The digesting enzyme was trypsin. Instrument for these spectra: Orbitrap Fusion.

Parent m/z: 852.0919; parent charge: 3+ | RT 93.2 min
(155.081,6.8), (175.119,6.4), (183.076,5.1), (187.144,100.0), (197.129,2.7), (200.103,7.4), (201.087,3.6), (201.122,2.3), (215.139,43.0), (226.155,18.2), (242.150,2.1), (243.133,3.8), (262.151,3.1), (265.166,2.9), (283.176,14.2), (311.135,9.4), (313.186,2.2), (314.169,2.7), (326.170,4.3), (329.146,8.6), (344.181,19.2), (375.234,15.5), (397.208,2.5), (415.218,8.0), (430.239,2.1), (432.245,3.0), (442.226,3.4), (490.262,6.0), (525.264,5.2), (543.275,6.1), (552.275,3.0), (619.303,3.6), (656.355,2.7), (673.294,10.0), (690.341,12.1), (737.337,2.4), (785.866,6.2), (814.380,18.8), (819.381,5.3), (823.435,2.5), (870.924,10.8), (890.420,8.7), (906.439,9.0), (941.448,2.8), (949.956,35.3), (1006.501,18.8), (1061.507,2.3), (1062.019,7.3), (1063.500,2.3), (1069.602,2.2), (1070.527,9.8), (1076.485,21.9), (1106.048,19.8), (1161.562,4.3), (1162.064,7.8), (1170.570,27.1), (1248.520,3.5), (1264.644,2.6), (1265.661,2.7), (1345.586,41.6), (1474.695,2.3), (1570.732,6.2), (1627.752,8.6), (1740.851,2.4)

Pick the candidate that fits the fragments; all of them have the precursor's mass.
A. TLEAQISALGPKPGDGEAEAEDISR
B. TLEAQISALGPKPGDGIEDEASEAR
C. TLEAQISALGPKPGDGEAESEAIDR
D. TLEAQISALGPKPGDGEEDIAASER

Which one? A, TLEAQISALGPKPGDGEAEAEDISR.

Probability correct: 99%
Fragment matches: int GP = 155.081 | y1 = 175.119 | int EA-H2O = 183.076 | a2 = 187.144 | b2-H2O = 197.129 | int AQ = 200.103 | int EA = 201.087 | int IS = 201.122 | b2 = 215.139 | int PK = 226.155 | int QI = 242.150 | int LE = 243.133 | y2 = 262.151 | int GPK = 283.176 | int EAQ-H2O = 311.135 | int AQI = 313.186 | int LEA = 314.169 | b3-H2O = 326.170 | int EAQ = 329.146 | b3 = 344.181 | y3 = 375.234 | b4-H2O = 397.208 | b4 = 415.218 | int LEAQ = 442.226 | y4 = 490.262 | b5-H2O = 525.264 | b5 = 543.275 | int PKPGDG = 552.275 | y5 = 619.303 | b6 = 656.355 | y13^2+ = 673.294 | y6 = 690.341 | y14^2+ = 737.337 | y15^2+ = 785.866 | y16^2+ = 814.380 | y7 = 819.381 | y17^2+ = 870.924 | y8 = 890.420 | y18^2+ = 906.439 | y19-NH3^2+ = 941.448 | y19^2+ = 949.956 | y20^2+ = 1006.501 | y21-NH3^2+ = 1062.019 | y21^2+ = 1070.527 | y10 = 1076.485 | y22^2+ = 1106.048 | y23-H2O^2+ = 1161.562 | y23-NH3^2+ = 1162.064 | y23^2+ = 1170.570 | y13 = 1345.586 | y15 = 1570.732 | y16 = 1627.752 | y17 = 1740.851